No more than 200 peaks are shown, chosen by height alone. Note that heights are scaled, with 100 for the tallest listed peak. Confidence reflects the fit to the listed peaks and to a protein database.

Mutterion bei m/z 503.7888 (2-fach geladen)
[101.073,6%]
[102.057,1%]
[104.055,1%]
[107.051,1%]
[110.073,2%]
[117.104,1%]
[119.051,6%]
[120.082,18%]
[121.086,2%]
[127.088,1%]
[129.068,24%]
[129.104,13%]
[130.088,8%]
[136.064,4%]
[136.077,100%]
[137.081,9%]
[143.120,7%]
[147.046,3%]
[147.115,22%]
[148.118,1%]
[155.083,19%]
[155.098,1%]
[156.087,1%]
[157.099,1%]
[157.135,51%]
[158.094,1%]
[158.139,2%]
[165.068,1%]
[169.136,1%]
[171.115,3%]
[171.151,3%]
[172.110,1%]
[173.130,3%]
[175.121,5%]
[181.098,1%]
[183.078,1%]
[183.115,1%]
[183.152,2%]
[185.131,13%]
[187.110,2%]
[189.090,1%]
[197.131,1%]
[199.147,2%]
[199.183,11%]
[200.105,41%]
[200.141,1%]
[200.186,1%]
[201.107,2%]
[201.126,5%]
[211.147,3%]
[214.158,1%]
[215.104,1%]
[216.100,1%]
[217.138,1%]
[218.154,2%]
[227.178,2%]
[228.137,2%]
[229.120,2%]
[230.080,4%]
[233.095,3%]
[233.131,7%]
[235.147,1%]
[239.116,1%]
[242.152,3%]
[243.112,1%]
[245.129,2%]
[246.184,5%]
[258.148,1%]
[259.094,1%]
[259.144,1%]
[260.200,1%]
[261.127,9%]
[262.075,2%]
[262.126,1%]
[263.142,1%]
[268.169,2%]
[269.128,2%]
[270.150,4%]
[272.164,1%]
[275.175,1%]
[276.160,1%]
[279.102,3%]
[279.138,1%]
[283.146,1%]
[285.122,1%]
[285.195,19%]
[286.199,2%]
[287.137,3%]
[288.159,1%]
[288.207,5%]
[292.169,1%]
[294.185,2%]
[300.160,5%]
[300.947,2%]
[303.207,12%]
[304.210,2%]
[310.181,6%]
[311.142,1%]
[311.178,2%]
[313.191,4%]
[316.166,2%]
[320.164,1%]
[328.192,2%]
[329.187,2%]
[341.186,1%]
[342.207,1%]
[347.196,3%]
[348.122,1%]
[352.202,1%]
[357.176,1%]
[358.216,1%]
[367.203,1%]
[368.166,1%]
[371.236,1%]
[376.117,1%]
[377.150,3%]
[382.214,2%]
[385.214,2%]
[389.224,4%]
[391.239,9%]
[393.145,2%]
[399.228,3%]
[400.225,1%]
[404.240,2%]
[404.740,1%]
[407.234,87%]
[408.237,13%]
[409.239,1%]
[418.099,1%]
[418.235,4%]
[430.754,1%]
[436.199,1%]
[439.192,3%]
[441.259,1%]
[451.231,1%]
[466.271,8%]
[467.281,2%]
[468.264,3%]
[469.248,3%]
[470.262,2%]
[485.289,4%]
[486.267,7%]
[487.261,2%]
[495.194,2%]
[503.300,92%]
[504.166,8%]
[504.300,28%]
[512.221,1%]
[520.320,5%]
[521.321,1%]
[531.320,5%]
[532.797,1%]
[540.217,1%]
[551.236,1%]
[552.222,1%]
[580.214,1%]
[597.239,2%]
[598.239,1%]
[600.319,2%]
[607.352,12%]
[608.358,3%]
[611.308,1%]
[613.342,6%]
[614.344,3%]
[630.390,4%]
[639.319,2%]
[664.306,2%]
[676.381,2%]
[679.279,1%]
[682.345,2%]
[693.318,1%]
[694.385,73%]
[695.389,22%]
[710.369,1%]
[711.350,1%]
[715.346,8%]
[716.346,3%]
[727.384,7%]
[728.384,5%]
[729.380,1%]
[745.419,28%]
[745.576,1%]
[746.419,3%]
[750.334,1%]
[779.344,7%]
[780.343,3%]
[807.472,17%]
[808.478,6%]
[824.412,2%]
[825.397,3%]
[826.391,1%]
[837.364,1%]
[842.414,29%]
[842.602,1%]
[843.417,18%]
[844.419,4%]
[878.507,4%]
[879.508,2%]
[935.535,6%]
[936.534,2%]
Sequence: AGAISSIPYK
Estimated confidence: 99%
Theoretical neutral mass: 1005.5495 Da
Explained intensity: 54%
Cleavages seen: 9 of 9
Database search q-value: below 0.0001
Precursor neutral mass: 1005.563 Da
Residues the ladder does not order: none
Fragment ions: a2 (101.073); b2 (129.068); y1-H2O (129.104); y1-NH3 (130.088); imm Y (136.077); imm Y iso1 (137.081); y1 (147.115); y1 iso1 (148.118); int. AI-CO (157.135); int. AI-CO iso1 (158.139); a3 (172.110); int. IS-CO (173.130); int. IS-H2O (183.115); int. IP-CO (183.152); int. AI (185.131); b3 (200.105); b3 iso1 (201.107); int. IS (201.126); int. IP (211.147); int. PY-CO (233.131); int. GAI (242.152); int. PY (261.127); int. ISS-H2O (270.150); int. AIS (272.164); a4 (285.195); a4 iso1 (286.199); int. ISS (288.159); y2-H2O (292.169); y2 (310.181); b4 (313.191); int. GAIS (329.187); b5-H2O (382.214); int. SSIP (385.214); y3-H2O (389.224); b5 (400.225); y7 2+ (404.240); y7 2+ iso1 (404.740); y3 (407.234); y3 iso1 (408.237); y3 iso2 (409.239); y8-H2O 2+ (430.754); y9 2+ (468.264); b6-H2O (469.248); b6 (487.261); y4 (520.320); y4 iso1 (521.321); y5 (607.352); y5 iso1 (608.358); y6-H2O (676.381); y6 (694.385); y6 iso1 (695.389); y7 (807.472); y7 iso1 (808.478); y8 (878.507); y8 iso1 (879.508); y9 (935.535); y9 iso1 (936.534)

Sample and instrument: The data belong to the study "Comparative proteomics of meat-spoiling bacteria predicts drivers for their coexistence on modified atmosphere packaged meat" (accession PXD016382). Recorded for this sample: material: bacterial cells; medium: meat simulation medium; time: exponential growth phase. The proteins underwent trypsin digestion. Data were collected with HCD fragmentation on Q Exactive HF-X.